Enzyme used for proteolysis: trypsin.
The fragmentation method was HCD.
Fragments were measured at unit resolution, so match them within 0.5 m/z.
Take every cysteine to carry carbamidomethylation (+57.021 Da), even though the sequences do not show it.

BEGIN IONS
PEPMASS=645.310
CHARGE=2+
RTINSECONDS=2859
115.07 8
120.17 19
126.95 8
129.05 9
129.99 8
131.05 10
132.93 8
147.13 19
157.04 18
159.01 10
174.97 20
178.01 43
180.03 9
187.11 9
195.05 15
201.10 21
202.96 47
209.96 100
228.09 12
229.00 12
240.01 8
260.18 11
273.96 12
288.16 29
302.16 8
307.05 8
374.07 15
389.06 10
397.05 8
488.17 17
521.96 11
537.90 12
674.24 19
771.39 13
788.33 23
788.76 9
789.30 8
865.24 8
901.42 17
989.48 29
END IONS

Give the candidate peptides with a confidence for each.
SDADLNWNNLK
Certainty: 99%
Close rivals: none in contention

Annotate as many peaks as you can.
  147.13 y1
  260.18 y2
  374.07 y3
  488.17 y4
  674.24 y5
  788.33 y6
  901.42 y7
  202.96 b2
  273.96 b3
  389.06 b4
  129.05 y1-18
  174.97 a2
  159.01 imm. W

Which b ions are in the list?
b2, b3 and b4.